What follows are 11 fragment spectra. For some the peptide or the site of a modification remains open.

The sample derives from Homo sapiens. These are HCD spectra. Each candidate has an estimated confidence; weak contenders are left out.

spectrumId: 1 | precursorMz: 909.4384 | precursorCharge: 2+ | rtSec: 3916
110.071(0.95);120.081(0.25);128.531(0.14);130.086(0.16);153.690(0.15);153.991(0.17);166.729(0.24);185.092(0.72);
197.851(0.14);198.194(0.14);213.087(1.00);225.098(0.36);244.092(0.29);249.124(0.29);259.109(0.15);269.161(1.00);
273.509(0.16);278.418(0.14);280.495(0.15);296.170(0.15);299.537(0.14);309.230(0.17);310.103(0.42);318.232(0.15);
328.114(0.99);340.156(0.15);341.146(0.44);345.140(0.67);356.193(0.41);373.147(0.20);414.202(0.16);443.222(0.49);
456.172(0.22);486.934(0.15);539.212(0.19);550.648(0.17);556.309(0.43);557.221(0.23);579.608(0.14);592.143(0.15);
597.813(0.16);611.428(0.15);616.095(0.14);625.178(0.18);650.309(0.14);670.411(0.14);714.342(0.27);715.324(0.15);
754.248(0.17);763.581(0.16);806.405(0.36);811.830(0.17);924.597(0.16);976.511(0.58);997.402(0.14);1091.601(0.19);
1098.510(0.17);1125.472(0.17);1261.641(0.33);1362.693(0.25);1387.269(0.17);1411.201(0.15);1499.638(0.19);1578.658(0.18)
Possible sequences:
1) DPDQTDGLGLSYLSSHI (confidence 0.99)
PTMs: none
Calculated mass: 1816.8479 Da
Bond coverage: 10 of 16
Matched peaks: y2+ = 269.16, y3+ = 356.19, y4+ = 443.22, y5+ = 556.31, y7+ = 806.41, y9+ = 976.51, y12+ = 1261.64, y13+ = 1362.69, b2+ = 213.09, b3+ = 328.11, b4+ = 456.17, b5+ = 557.22, b3-H2O+ = 310.10, b5-H2O+ = 539.21, a2+ = 185.09, int(SH) = 225.10, int(DQ) = 244.09, int(PDQ) = 341.15, int(DQT) = 345.14, imm(H) = 110.07

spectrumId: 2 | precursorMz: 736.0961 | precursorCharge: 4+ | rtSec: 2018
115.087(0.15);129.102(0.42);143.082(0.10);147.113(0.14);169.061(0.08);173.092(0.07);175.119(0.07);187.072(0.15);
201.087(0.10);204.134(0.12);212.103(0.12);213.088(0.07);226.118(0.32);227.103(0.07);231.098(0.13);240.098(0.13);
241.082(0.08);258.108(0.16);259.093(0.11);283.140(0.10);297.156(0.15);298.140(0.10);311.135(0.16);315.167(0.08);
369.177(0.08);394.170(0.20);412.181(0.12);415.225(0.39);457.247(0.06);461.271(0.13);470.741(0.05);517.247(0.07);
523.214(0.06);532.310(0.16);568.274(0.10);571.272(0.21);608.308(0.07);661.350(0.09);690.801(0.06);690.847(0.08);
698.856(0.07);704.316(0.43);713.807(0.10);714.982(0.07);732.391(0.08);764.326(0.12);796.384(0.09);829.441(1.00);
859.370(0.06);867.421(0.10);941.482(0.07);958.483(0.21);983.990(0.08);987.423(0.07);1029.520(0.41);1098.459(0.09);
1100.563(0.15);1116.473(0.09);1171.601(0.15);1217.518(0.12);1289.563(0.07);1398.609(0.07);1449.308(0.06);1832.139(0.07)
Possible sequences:
1) EGAATEEEGTPKESEPQAAAEPAEAKEGK (confidence 0.99)
PTMs: none
Calculated mass: 2940.3472 Da
Bond coverage: 15 of 28
Matched peaks: y1+ = 147.11, y2+ = 204.13, y4+ = 461.27, y5+ = 532.31, y6+ = 661.35, y7+ = 732.39, y8+ = 829.44, y8++ = 415.23, y9+ = 958.48, y10+ = 1029.52, y11+ = 1100.56, y12+ = 1171.60, y14++ = 698.86, y19++ = 983.99, b2+ = 187.07, b3+ = 258.11, y1-H2O+ = 129.10, y3-H2O+ = 315.17, y9-H2O++ = 470.74, b2-H2O+ = 169.06, b3-H2O+ = 240.10, b4-H2O+ = 311.14, b5-H2O+ = 412.18, b14-H2O+ = 1398.61, b15-H2O++ = 764.33, int(AA-CO) = 115.09, int(AA) = 143.08, int(AT) = 173.09, int(AE) = 201.09, int(TE-H2O) = 213.09, int(PQ) = 226.12, int(EP) = 227.10, int(TE) = 231.10, int(EE-H2O) = 241.08, int(EE) = 259.09, int(PQA) = 297.16, int(AEP) = 298.14, int(AAEP) = 369.18, int(PQAAAE) = 568.27, int(PKESE) = 571.27

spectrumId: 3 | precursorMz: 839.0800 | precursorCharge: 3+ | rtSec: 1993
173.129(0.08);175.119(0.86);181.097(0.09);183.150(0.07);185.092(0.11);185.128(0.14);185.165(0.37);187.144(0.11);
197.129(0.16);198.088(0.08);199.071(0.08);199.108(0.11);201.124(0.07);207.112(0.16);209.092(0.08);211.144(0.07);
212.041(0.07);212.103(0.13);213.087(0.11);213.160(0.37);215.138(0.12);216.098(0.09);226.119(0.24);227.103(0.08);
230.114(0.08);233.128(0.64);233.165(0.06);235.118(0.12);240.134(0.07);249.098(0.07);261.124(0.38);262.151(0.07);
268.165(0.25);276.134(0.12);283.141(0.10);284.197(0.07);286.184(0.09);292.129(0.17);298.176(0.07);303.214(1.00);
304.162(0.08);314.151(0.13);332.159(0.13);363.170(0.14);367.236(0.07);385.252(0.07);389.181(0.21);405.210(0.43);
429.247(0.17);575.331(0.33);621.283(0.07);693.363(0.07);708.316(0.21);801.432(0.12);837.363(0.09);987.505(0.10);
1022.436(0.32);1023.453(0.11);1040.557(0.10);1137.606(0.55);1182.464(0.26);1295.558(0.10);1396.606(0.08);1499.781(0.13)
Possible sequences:
1) YPYQSFQTPQHPSFLFQDKR selected as M+1 (confidence 0.90)
PTMs: none
Calculated mass: 2513.2128 Da
Bond coverage: 7 of 19
Matched peaks: y1+ = 175.12, y2+ = 303.21, y5+ = 693.36, y8+ = 1040.56, y9+ = 1137.61, y12+ = 1499.78, b2+ = 261.12, y2-NH3+ = 286.18, a2+ = 233.13, int(PSF-H2O) = 314.15, int(PSF) = 332.16, int(QSF) = 363.17, int(PYQ) = 389.18

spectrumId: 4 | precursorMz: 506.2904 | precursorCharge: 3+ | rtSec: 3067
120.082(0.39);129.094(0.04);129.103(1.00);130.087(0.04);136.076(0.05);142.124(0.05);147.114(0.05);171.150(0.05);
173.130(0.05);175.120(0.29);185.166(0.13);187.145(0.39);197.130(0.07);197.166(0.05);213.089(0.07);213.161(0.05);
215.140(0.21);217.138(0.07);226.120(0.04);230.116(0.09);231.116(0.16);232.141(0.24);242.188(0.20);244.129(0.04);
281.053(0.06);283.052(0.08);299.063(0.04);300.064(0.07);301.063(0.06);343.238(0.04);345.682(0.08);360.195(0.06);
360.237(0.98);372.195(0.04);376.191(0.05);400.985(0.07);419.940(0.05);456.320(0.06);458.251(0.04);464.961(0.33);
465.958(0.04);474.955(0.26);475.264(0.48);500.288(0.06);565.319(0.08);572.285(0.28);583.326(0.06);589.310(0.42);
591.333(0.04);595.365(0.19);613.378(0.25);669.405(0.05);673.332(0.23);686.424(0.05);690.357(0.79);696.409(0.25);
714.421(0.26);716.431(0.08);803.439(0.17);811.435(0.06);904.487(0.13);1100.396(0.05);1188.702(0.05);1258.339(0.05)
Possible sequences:
1) KENKITITNDKGR (confidence 0.99)
PTMs: none
Calculated mass: 1515.8369 Da
Bond coverage: 10 of 12
Matched peaks: y1+ = 175.12, y2+ = 232.14, y3+ = 360.24, y4+ = 475.26, y5+ = 589.31, y6+ = 690.36, y6++ = 345.68, y7+ = 803.44, y8+ = 904.49, b3+ = 372.20, b4+ = 500.29, b5+ = 613.38, b6+ = 714.42, y5-NH3+ = 572.29, y6-NH3+ = 673.33, b5-H2O+ = 595.37, b6-H2O+ = 696.41, a6+ = 686.42, int(IT-CO) = 187.15, int(IT-H2O) = 197.13, int(IT) = 215.14, int(KI) = 242.19, int(DK) = 244.13, int(KIT) = 343.24, int(KITI) = 456.32

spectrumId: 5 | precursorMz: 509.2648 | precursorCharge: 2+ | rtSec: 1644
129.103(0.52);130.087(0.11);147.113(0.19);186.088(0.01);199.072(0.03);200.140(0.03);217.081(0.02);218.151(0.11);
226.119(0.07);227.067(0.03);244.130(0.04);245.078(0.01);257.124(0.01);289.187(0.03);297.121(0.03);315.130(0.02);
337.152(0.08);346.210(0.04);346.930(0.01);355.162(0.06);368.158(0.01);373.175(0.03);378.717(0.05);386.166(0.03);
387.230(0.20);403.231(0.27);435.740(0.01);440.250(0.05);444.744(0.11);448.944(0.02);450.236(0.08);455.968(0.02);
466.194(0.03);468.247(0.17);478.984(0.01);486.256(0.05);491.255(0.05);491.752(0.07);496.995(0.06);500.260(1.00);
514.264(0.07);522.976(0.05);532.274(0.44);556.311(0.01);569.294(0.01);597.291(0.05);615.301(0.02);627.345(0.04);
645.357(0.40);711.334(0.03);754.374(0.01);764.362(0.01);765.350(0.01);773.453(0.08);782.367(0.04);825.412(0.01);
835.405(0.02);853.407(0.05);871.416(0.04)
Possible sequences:
1) EDKLEGGAAK (confidence 0.99)
PTMs: none
Calculated mass: 1016.5138 Da
Bond coverage: 9 of 9
Matched peaks: y1+ = 147.11, y2+ = 218.15, y3+ = 289.19, y4+ = 346.21, y5+ = 403.23, y6+ = 532.27, y7+ = 645.36, y8+ = 773.45, y8++ = 387.23, y9++ = 444.74, b2+ = 245.08, b3+ = 373.18, b4+ = 486.26, b5+ = 615.30, b9+ = 871.42, y1-H2O+ = 129.10, y1-NH3+ = 130.09, y2-H2O+ = 200.14, y6-H2O+ = 514.26, y7-H2O+ = 627.35, y8-NH3++ = 378.72, y9-H2O++ = 435.74, b2-H2O+ = 227.07, b3-H2O+ = 355.16, b4-H2O+ = 468.25, b5-H2O+ = 597.29, b7-H2O+ = 711.33, b8-H2O+ = 782.37, b9-H2O+ = 853.41, a2+ = 217.08, p-H2O++ = 500.26, int(GGA) = 186.09, int(DK) = 244.13, int(GGAA) = 257.12, int(EGGA) = 315.13

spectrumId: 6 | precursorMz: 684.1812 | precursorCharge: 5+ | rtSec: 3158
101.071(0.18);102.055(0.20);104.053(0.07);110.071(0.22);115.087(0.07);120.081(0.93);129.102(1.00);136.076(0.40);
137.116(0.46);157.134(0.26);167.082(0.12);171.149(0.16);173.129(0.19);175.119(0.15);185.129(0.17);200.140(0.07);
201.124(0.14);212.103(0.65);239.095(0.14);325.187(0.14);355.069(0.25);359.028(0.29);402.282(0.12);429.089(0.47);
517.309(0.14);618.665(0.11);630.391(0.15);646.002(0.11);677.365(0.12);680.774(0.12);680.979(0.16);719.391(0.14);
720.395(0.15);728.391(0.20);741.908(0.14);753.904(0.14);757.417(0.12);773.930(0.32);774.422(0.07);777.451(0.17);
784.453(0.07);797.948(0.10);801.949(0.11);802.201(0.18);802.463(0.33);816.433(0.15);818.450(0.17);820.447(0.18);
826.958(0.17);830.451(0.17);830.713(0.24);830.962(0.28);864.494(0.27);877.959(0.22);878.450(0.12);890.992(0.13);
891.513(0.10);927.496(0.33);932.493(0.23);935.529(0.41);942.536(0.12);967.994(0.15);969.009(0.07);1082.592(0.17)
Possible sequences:
1) PNIQAVRTQEKEQIKTLNNKFASFIDKVR selected as M+1 (confidence 0.35)
2) PNIQAVRTQEKEQIKTLNN(deam)KFASFIDKVR (confidence 0.15)
3) PNIQAVRTQEKEQIKTLN(deam)NKFASFIDKVR (confidence 0.10)
4) PNIQAVRTQEKEQ(deam)IKTLNNKFASFIDKVR (confidence 0.10)
5) none of these (confidence 0.30)
Matched peaks for the first candidate: y1+ = 175.12, y3+ = 402.28, y4+ = 517.31, y5+ = 630.39, y6+ = 777.45, y7+ = 864.49, y8+ = 935.53, y9+ = 1082.59, y14++ = 826.96, b2+ = 212.10, b3+ = 325.19, b14++ = 818.45, imm(Q) = 101.07, imm(E) = 102.06, imm(F) = 120.08

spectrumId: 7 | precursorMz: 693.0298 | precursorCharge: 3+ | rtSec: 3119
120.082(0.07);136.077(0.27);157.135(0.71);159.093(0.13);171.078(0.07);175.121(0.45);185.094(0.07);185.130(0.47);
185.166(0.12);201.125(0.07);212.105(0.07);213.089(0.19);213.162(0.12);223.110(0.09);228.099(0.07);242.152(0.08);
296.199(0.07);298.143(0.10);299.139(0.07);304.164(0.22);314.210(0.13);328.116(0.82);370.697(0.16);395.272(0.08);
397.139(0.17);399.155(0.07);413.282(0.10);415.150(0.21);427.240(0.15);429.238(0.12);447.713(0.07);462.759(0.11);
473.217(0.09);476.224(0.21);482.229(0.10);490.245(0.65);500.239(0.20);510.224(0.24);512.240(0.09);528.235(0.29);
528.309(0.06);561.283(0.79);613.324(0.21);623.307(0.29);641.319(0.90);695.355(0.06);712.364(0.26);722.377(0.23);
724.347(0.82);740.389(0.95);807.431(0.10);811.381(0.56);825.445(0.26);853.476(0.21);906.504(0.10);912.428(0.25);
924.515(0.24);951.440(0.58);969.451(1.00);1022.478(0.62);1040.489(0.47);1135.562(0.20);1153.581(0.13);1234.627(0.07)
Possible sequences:
1) LAPDDSLLVLAGTSYAWER (confidence 0.99)
PTMs: none
Calculated mass: 2076.0528 Da
Bond coverage: 14 of 18
Matched peaks: y1+ = 175.12, y2+ = 304.16, y3+ = 490.25, y4+ = 561.28, y5+ = 724.35, y6+ = 811.38, y7+ = 912.43, y8+ = 969.45, y9+ = 1040.49, y10+ = 1153.58, b2+ = 185.13, b5+ = 512.24, b7+ = 712.36, b8+ = 825.45, b9+ = 924.52, y3-NH3+ = 473.22, y7-H2O++ = 447.71, y8-H2O+ = 951.44, y8-H2O++ = 476.22, y9-H2O+ = 1022.48, y10-H2O+ = 1135.56, y11-H2O+ = 1234.63, b8-H2O+ = 807.43, b9-H2O+ = 906.50, a2+ = 157.14, int(PD-CO) = 185.09, int(LV-CO) = 185.17, int(SL) = 201.13, int(PD) = 213.09, int(LV) = 213.16, int(LAG) = 242.15, int(SLL-H2O) = 296.20, int(SLL) = 314.21, int(PDD) = 328.12, int(APDD) = 399.16, int(SLLV) = 413.28, int(PDDS) = 415.15, int(DSLL) = 429.24, int(PDDSL) = 528.24, int(PDDSLL) = 641.32, imm(Y) = 136.08, imm(W) = 159.09

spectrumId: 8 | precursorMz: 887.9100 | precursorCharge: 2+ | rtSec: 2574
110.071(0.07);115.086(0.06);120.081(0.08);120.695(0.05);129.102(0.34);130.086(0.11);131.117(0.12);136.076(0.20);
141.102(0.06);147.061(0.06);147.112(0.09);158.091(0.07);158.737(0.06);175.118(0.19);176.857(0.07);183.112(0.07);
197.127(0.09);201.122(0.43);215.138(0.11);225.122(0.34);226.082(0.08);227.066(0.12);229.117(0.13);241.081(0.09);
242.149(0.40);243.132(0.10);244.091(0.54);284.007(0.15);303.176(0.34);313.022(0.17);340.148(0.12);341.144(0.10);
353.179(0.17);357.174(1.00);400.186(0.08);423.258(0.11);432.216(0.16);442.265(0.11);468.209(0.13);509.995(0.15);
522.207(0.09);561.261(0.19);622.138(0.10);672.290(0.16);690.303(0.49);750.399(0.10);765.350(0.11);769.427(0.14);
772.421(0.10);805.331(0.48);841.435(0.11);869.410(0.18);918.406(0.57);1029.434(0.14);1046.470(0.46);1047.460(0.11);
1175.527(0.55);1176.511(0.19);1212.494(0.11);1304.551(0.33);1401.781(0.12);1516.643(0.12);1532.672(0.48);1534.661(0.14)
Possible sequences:
1) IQDLEEQLDEEEGAR selected as M+1 (confidence 0.90)
PTMs: none
Calculated mass: 1772.8065 Da
Bond coverage: 12 of 14
Matched peaks: y1+ = 175.12, y3+ = 303.18, y4+ = 432.22, y5+ = 561.26, y6+ = 690.30, y7+ = 805.33, y8+ = 918.41, y9+ = 1046.47, y10+ = 1175.53, y11+ = 1304.55, y13+ = 1532.67, b2+ = 242.15, b3+ = 357.17, y1-NH3+ = 158.09, y6-H2O+ = 672.29, y9-NH3+ = 1029.43, b2-NH3+ = 225.12, b3-NH3+ = 340.15, int(DL-CO) = 201.12, int(LE-CO) = 215.14, int(DL) = 229.12, int(LE) = 243.13, int(QD) = 244.09

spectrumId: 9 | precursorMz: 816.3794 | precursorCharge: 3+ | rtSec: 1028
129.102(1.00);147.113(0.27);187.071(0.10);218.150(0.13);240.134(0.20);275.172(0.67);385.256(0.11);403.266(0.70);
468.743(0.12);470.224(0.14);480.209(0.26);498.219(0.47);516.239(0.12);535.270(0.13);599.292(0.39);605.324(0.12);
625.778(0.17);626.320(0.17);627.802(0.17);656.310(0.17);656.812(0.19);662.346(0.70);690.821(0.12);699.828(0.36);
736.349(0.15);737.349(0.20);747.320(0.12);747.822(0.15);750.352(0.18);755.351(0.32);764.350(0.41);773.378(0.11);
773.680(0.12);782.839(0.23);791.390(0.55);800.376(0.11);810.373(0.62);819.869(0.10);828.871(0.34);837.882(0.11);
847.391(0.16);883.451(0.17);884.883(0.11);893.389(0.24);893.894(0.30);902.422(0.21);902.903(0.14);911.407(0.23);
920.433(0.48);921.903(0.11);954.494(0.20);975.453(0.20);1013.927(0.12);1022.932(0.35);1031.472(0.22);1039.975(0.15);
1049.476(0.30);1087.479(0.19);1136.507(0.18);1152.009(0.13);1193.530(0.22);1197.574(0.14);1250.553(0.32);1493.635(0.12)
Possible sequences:
1) (pyro)-QEKEKEKAGGEGGSEEEGSDKGAK (confidence 0.99)
PTMs: cyclisation to pyroglutamate on the N-terminus
Calculated mass: 2446.1096 Da
Bond coverage: 19 of 23
Matched peaks: y1+ = 147.11, y2+ = 218.15, y3+ = 275.17, y4+ = 403.27, y6+ = 605.32, y7+ = 662.35, y8+ = 791.39, y9+ = 920.43, y10+ = 1049.48, y11+ = 1136.51, y12+ = 1193.53, y13+ = 1250.55, y13++ = 625.78, y16+ = 1493.64, y16++ = 747.32, y17++ = 782.84, y19++ = 911.41, y20++ = 975.45, y21++ = 1039.98, y22+++ = 736.35, b4+ = 498.22, b5+ = 626.32, b6+ = 755.35, b7+ = 883.45, b8+ = 954.49, b11+ = 1197.57, b11++ = 599.29, b12++ = 627.80, b13++ = 656.31, b14++ = 699.83, b15++ = 764.35, b16++ = 828.87, b17++ = 893.39, b18++ = 921.90, b20++ = 1022.93, y1-H2O+ = 129.10, y4-H2O+ = 385.26, y8-H2O+ = 773.38, y9-H2O+ = 902.42, y10-H2O+ = 1031.47, y10-H2O++ = 516.24, y18-H2O++ = 837.88, y19-NH3++ = 902.90, b4-H2O+ = 480.21, b6-H2O+ = 737.35, b8-H2O++ = 468.74, b14-H2O++ = 690.82, b16-H2O++ = 819.87, b17-NH3++ = 884.88, b20-H2O++ = 1013.93, a4+ = 470.22, p-H2O+++ = 810.37, int(GE) = 187.07, b13++ isotope = 656.81, y16++ isotope = 747.82, b17++ isotope = 893.89

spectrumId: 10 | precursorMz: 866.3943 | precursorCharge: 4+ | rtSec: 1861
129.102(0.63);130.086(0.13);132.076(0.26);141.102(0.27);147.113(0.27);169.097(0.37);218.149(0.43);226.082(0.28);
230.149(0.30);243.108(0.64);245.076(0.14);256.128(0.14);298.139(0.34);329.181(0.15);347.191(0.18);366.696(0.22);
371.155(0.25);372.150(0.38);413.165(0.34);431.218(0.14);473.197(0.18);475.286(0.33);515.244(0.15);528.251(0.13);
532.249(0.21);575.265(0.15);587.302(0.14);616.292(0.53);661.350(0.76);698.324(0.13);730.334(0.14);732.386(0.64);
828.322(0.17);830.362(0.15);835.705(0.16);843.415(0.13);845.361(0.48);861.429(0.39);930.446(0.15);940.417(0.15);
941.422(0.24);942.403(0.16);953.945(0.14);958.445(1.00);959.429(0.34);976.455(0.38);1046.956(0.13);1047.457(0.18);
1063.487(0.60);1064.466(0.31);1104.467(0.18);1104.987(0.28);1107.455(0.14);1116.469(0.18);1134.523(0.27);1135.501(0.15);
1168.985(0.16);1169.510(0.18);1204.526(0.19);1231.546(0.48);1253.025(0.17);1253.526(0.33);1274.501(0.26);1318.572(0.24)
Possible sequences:
1) NQETKEDLPAEN(deam)GETKTEESPASDEAGEKEAK (confidence 0.99)
PTMs: deamidation on N12
Calculated mass: 3461.5442 Da
Bond coverage: 20 of 31
Matched peaks: y1+ = 147.11, y2+ = 218.15, y3+ = 347.19, y4+ = 475.29, y6+ = 661.35, y7+ = 732.39, y7++ = 366.70, y8+ = 861.43, y8++ = 431.22, y9+ = 976.46, y10+ = 1063.49, y10++ = 532.25, y11+ = 1134.52, y12++ = 616.29, y18++ = 953.95, y20+++ = 698.32, y23++ = 1204.53, y24+++ = 835.71, b2+ = 243.11, b3+ = 372.15, b4+ = 473.20, b6+ = 730.33, b7+ = 845.36, b8+ = 958.45, b9++ = 528.25, y1-H2O+ = 129.10, y1-NH3+ = 130.09, y3-H2O+ = 329.18, y5-NH3+ = 587.30, y8-H2O+ = 843.42, y9-NH3+ = 959.43, y16-H2O++ = 830.36, b2-NH3+ = 226.08, b8-NH3+ = 941.42, b19-NH3++ = 1064.47, a8+ = 930.45, int(PA-CO) = 141.10, int(PA) = 169.10, int(TK) = 230.15, int(ED) = 245.08, int(SPA) = 256.13, int(PAE) = 298.14, int(PASD) = 371.16, int(PAEN(deam)) = 413.17

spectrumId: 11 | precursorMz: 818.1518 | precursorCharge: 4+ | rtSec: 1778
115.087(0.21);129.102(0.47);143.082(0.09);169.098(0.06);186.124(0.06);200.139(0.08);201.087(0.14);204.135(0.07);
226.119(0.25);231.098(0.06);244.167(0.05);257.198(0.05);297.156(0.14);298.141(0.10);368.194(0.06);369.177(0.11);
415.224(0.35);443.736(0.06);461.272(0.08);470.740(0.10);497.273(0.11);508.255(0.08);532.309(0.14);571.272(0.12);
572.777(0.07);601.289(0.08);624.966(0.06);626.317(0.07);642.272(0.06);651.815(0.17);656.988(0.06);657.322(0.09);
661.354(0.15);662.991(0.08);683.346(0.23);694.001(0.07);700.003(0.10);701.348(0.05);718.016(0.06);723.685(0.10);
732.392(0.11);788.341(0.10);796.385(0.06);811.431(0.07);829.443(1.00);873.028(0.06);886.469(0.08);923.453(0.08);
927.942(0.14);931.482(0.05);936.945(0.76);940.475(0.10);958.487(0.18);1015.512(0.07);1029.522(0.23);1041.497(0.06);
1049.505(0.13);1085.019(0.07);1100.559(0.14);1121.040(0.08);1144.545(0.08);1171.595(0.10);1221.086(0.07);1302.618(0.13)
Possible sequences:
1) KKAEGAATEEEGTPKESEPQAAAEPAEAKEGK selected as M+1 (confidence 0.90)
PTMs: none
Calculated mass: 3267.5743 Da
Bond coverage: 19 of 31
Matched peaks: y2+ = 204.14, y4+ = 461.27, y5+ = 532.31, y6+ = 661.35, y7+ = 732.39, y8+ = 829.44, y8++ = 415.22, y9+ = 958.49, y10+ = 1029.52, y11+ = 1100.56, y12+ = 1171.60, b2+ = 257.20, b2++ = 129.10, b9+ = 886.47, b9++ = 443.74, b10+ = 1015.51, b10++ = 508.26, b11+ = 1144.55, b11++ = 572.78, b12++ = 601.29, b13+ = 1302.62, b13++ = 651.82, b18++ = 936.95, b18+++ = 624.97, b19+++ = 657.32, b20++ = 1049.51, b20+++ = 700.00, b21++ = 1085.02, b21+++ = 723.69, b31+++ = 1041.50, y2-H2O+ = 186.12, y8-H2O+ = 811.43, y9-H2O+ = 940.48, y9-H2O++ = 470.74, b5-NH3+ = 497.27, b18-H2O++ = 927.94, int(AA-CO) = 115.09, int(AA) = 143.08, int(PA) = 169.10, int(KA) = 200.14, int(AE) = 201.09, int(PQ) = 226.12, int(TE) = 231.10, int(PQA) = 297.16, int(AEP) = 298.14, int(PQAA) = 368.19, int(AAEP) = 369.18, int(PKESE) = 571.27, int(PAEAKE) = 626.32